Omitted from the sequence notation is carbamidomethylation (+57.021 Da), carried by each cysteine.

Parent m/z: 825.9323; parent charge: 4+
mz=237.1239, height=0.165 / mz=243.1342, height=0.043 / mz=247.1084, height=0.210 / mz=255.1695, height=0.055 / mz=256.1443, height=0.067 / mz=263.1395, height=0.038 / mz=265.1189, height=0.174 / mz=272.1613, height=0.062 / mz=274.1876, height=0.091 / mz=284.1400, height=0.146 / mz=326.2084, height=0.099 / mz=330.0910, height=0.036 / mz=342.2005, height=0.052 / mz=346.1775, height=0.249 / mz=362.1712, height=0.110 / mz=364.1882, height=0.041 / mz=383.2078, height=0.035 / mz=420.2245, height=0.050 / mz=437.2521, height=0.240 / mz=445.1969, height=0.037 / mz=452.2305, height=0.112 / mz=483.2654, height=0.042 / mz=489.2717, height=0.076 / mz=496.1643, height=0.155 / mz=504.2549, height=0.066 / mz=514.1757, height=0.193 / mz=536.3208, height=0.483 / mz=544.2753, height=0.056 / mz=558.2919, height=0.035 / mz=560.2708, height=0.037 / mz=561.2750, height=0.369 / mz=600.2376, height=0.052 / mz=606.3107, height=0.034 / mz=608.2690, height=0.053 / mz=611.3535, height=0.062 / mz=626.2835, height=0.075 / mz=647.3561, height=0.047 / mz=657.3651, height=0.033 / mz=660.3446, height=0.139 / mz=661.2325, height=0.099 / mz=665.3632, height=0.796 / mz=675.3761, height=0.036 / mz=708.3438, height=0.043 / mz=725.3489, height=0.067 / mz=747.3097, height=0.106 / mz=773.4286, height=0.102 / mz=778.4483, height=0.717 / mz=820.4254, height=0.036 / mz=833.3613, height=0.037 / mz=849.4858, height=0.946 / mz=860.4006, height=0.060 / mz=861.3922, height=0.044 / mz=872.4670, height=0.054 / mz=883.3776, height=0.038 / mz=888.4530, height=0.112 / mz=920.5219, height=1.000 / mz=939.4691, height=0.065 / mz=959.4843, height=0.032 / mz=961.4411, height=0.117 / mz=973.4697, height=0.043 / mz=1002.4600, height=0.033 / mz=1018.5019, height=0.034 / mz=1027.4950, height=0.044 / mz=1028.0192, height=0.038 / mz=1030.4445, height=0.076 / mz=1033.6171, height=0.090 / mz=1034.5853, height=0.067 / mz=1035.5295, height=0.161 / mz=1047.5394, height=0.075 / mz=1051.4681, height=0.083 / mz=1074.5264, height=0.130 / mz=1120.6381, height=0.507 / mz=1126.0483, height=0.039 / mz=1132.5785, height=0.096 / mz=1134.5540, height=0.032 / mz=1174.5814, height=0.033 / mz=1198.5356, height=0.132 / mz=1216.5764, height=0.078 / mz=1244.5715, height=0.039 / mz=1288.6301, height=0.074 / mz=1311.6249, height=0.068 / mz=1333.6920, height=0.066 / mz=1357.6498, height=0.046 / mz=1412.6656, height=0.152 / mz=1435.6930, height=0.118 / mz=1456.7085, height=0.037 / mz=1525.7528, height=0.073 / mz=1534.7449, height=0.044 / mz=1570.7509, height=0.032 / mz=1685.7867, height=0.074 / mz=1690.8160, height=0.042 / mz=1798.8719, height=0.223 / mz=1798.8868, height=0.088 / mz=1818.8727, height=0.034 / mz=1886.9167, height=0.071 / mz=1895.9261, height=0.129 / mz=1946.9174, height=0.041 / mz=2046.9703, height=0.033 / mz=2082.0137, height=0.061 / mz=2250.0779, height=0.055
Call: YTVFDVLTLFFAHEDPWVSLAALEVYVR, probability 99%
Modified residues: none; Elemental formula: C160H230N34O42; Error: +2.8 ppm; Cleavages seen: 16 of 27; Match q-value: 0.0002; From protein: Biotin carboxylase (SMACR_09567, A0A8S8ZG96); Location: 1074-1101; Measured neutral mass: 3299.700 Da
Matched peaks:
| m/z | ion |
|---|---|
| 237.1239 | a2 |
| 243.1342 | internal LE |
| 247.1084 | b2-18 |
| 256.1443 | internal PW-28 |
| 263.1395 | internal VY |
| 265.1189 | b2 |
| 272.1613 | internal SLA |
| 274.1876 | y2 |
| 284.1400 | internal PW |
| 342.2005 | internal LEV |
| 346.1775 | b3-18 |
| 362.1712 | internal VFD |
| 364.1882 | b3 |
| 383.2078 | internal PWV |
| 420.2245 | y3-17 |
| 437.2521 | y3 |
| 536.3208 | y4 |
| 608.2690 | b5-18 |
| 626.2835 | b5 |
| 647.3561 | y5-18 |
| 665.3632 | y5 |
| 725.3489 | b6 |
| 778.4483 | y6 |
| 820.4254 | b7-18 |
| 849.4858 | y7 |
| 920.5219 | y8 |
| 1120.6381 | y10 |
| 1134.5540 | b19(2+) |
| 1798.8719 | b15 |
| 1895.9261 | b16 |
| 2082.0137 | b17 |
| 2250.0779 | b19-18 |

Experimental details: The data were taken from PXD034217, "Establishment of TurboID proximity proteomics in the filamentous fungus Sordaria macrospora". Species sampled: Sordaria macrospora. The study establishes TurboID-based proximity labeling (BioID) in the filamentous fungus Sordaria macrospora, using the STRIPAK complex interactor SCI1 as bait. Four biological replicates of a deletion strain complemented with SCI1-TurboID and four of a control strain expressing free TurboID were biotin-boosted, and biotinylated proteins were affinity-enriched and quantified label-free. Sample conditions: material: mycelium; medium: Sordaria Westergaard's medium with 50 nM biotin and 40 mg/L arginine; time: 4 days growth; treatment: biotin boost 10 µM, 30 min; extract: biotin affinity purification (Strep-Tactin). Peptides were generated by digestion with trypsin. Instrument of acquisition: Q Exactive HF. Where isotope peaks gave a fragment's charge, it was converted to its singly charged m/z.